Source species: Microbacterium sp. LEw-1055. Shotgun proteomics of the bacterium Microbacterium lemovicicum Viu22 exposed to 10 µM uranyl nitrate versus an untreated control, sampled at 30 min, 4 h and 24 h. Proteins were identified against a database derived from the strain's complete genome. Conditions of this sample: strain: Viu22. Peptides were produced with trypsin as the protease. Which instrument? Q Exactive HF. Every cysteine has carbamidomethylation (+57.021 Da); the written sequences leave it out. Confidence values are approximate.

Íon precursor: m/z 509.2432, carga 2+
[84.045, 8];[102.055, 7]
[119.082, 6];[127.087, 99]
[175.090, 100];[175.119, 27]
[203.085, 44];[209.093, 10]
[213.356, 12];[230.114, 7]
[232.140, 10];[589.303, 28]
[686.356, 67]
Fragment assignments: 175.119 (y1 +R), 232.140 (y2 +G), 589.303 (y6), 686.356 (y7 +P), 203.085 (b2 +AM), 175.090 (a2), 84.045 (imm(E-H2O)), 102.055 (imm(E))
Rank 1: AMEPGSNVGR
Conf.: near certain, 99%
Modifications: none
Molecular formula: C40H68N14O15S
Monoisotopic mass: 1016.4709 Da
Precursor error: +0.9 ppm
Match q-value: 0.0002
Observed mass: 1016.472 Da
Stretches of unproven order: A1-M2, G5-V8